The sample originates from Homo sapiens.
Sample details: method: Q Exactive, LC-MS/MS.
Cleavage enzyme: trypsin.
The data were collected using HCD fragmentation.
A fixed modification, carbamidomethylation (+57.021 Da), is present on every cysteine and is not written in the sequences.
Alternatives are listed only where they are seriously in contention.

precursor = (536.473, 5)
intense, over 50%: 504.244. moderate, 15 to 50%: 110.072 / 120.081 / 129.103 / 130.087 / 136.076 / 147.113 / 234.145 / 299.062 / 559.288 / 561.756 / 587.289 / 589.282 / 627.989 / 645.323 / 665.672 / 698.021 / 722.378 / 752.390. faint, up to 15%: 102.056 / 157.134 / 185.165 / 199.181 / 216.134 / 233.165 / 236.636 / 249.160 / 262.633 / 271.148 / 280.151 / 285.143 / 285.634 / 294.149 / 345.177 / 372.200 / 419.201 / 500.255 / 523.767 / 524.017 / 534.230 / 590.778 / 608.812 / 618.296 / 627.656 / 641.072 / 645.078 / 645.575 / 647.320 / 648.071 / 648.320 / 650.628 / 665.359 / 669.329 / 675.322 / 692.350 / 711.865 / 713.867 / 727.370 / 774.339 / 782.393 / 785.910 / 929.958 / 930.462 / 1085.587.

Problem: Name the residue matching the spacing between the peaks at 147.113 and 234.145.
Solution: Between the peaks lies a gap of 87.032, matching serine (S), for which the residue mass is 87.032.

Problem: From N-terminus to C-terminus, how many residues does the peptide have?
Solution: Its length is 22 residues.

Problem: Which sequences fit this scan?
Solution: TNRQSPNYRVINIDFRDPEESK [99%]

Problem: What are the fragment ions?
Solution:
102.056  imm E
120.081  imm F
129.103  y1-H2O
130.087  y1-NH3
136.076  imm Y
147.113  y1
216.134  y2-H2O
234.145  y2
285.143  b5-H2O++
285.634  b5-NH3++
294.149  b5++
345.177  y3-H2O
372.200  b3
419.201  internal DFR
500.255  b4
504.244  y8++
534.230  internal DFRD
561.756  y9++
587.289  b5
589.282  y5
608.812  b10++
618.296  y10++
627.656  y15+++
627.989  y15+++ iso1
665.359  b11++
665.672  y16+++
675.322  y11++
698.021  y17+++
713.867  b12-NH3++
722.378  b12++